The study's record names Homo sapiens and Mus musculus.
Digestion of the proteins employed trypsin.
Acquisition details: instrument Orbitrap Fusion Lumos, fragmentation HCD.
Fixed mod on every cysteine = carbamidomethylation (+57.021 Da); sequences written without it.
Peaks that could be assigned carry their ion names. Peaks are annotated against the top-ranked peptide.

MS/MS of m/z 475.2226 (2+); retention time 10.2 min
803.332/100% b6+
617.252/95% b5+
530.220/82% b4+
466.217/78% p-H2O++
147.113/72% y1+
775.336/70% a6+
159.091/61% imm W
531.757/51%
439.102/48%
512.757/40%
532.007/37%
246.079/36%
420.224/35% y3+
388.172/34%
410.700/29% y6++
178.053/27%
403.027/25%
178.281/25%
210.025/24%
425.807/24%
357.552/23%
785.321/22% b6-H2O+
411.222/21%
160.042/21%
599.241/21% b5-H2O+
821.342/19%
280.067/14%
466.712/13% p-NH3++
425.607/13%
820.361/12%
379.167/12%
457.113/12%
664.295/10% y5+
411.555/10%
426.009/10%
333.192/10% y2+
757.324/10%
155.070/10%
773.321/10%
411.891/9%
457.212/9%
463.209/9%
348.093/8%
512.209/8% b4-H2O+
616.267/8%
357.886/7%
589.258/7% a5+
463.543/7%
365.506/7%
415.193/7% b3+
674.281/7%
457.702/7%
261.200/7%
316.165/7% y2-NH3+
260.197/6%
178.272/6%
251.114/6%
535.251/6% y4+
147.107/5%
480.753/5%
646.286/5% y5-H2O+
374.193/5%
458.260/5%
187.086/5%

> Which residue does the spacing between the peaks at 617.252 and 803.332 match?
Between the peaks lies a gap of 186.080, matching tryptophan (W), for which the residue mass is 186.079.

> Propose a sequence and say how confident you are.
EREDSWK [99%]

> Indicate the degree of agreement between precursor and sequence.
Referenced to the computed m/z of 475.2223, the error is +0.6 ppm.

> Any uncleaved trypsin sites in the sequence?
The chain stayed uncut after R2, which makes 1.

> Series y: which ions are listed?
y1, y2, y3, y4, y5 and y6.

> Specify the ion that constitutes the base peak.
m/z 803.332 represents b6+, namely the first 6 residues (EREDSW), charge 1+.